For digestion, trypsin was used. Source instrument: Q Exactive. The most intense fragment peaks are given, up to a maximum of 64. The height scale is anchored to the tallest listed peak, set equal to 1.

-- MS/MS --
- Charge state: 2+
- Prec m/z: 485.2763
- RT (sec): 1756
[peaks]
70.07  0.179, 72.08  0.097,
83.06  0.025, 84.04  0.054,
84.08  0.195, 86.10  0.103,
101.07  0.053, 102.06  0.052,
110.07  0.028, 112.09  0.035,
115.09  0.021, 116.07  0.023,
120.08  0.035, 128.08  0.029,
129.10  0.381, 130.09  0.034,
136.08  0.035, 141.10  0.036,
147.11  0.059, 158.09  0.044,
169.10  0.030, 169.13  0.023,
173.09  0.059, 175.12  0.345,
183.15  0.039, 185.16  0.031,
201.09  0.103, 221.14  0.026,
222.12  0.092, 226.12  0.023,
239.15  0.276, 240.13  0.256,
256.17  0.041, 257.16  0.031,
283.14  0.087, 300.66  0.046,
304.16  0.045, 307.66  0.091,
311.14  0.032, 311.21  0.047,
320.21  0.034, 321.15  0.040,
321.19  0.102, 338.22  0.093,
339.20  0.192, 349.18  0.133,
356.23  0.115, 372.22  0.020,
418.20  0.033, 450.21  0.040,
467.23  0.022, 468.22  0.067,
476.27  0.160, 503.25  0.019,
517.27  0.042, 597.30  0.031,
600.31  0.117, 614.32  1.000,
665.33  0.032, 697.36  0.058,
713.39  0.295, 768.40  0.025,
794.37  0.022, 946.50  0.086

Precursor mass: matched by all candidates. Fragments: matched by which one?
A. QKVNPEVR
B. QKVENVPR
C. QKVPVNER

(C)

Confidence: 0.99
Annotated peaks:
m/z 70.07: Imm-P
m/z 72.08: Imm-V
m/z 84.04: Imm-E-H2O
m/z 84.08: Imm-K-NH3
m/z 101.07: a1
m/z 102.06: Imm-E
m/z 112.09: Imm-R-NH3
m/z 158.09: y1-NH3
m/z 175.12: y1
m/z 239.15: b2-H2O
m/z 240.13: b2-NH3
m/z 257.16: b2
m/z 304.16: y2
m/z 307.66: y5++
m/z 338.22: b3-H2O
m/z 339.20: b3-NH3
m/z 356.23: b3
m/z 418.20: y3
m/z 476.27: precursor-H2O++
m/z 517.27: y4
m/z 597.30: y5-NH3
m/z 614.32: y5
m/z 713.39: y6